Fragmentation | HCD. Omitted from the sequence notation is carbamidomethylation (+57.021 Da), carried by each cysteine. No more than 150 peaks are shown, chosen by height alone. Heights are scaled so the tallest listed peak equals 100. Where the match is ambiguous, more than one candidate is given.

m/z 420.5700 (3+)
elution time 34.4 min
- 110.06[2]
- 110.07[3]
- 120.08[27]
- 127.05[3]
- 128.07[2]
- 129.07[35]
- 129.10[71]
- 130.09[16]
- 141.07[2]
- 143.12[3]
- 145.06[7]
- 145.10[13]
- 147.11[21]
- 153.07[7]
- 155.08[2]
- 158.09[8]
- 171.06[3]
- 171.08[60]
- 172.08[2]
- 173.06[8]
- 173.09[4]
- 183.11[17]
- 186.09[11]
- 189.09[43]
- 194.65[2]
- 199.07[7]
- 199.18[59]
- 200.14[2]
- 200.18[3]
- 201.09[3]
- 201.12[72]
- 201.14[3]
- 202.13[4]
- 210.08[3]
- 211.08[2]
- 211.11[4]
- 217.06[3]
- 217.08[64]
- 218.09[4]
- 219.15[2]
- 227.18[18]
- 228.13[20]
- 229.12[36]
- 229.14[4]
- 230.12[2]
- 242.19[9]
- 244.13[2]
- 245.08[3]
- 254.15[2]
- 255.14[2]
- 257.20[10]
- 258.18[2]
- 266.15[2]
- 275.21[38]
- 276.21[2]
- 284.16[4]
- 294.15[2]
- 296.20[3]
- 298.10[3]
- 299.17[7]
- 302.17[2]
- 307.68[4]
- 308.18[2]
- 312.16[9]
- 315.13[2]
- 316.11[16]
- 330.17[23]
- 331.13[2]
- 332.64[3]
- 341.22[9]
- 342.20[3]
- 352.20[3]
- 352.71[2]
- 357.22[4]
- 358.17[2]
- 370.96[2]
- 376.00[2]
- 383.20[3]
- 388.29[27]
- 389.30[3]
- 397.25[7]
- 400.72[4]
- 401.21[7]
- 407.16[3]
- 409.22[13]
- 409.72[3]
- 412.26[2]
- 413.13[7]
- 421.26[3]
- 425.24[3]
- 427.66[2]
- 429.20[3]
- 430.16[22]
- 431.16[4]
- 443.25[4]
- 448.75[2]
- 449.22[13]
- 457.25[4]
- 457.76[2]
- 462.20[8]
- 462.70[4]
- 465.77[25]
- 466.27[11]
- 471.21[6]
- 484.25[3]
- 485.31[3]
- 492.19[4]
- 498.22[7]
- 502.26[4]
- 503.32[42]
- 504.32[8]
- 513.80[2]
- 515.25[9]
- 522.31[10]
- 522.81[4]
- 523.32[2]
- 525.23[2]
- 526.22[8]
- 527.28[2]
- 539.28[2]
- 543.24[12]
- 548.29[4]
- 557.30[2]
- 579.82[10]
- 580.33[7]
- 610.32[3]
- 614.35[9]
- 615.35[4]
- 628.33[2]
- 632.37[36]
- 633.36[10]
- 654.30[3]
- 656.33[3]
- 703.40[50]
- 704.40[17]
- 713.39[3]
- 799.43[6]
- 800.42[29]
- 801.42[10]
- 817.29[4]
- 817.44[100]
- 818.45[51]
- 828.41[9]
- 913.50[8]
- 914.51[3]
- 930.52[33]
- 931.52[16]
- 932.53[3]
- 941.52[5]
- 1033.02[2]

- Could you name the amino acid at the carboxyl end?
  Lysine, symbol K.

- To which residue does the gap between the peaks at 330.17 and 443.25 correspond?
  gap=113.08; residue=leucine or isoleucine (L/I); residue mass=113.08

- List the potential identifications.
  TDLLNAEDIKK
Reliability: 90%

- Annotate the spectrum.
  129.10 y(1)-H2O+ | 130.09 y(1)-NH3+ | 147.11 y(1)+ | 158.09 int NA-CO | 173.09 int AE-CO | 186.09 int NA | 189.09 a(2)+ | 194.65 y(3)++ | 199.07 b(2)-H2O+ | 199.18 int LL-CO | 200.14 int LN-CO | 200.18 int LL-CO isotope | 201.09 int AE | 201.12 int DL-CO | 202.13 int DL-CO isotope | 217.08 b(2)+ | 218.09 b(2)+ isotope | 227.18 int LL | 228.13 int LN | 229.12 int DL | 229.14 int LN isotope | 230.12 int DL isotope | 242.19 int IK | 245.08 int ED | 257.20 y(2)-H2O+ | 258.18 y(2)-NH3+ | 275.21 y(2)+ | 276.21 y(2)+ isotope | 298.10 int AED-H2O | 299.17 int LNA | 302.17 a(3)+ | 307.68 y(5)-H2O++ | 308.18 y(5)-H2O++ isotope | 312.16 b(3)-H2O+ | 315.13 int NAE | 316.11 int AED | 330.17 b(3)+ | 341.22 int LLN | 342.20 int DLL | 352.20 y(6)++ | 352.71 y(6)++ isotope | 357.22 int DIK | 388.29 y(3)+ | 389.30 y(3)+ isotope | 400.72 y(7)-NH3++ | 409.22 y(7)++ | 409.72 y(7)++ isotope | 425.24 b(4)-H2O+ | 429.20 int AEDI | 430.16 int NAED | 431.16 int NAED isotope | 443.25 b(4)+ | 457.25 y(8)-NH3++ | 457.76 y(8)-NH3++ isotope | 465.77 y(8)++ | 466.27 y(8)++ isotope | 485.31 y(4)-H2O+ | 503.32 y(4)+ | 504.32 y(4)+ isotope | 513.80 y(9)-NH3++ | 522.31 y(9)++ | 522.81 y(9)++ isotope | 539.28 b(5)-H2O+ | 548.29 b(10)-H2O++ | 557.30 b(5)+ | 579.82 y(10)++ | 580.33 y(10)++ isotope | 610.32 b(6)-H2O+ | 614.35 y(5)-H2O+ | 615.35 y(5)-H2O+ isotope | 628.33 b(6)+ | 632.37 y(5)+ | 633.36 y(5)+ isotope | 703.40 y(6)+ | 704.40 y(6)+ isotope | 799.43 y(7)-H2O+ | 800.42 y(7)-NH3+ | 801.42 y(7)-NH3+ isotope | 817.44 y(7)+ | 818.45 y(7)+ isotope | 913.50 y(8)-NH3+ | 914.51 y(8)-NH3+ isotope | 930.52 y(8)+ | 931.52 y(8)+ isotope

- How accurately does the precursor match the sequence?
  The theoretical m/z is 420.5662, which gives an error of +8.9 ppm.

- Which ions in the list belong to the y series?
  y1, y2, y3, y4, y5, y6, y7, y8, y9 and y10.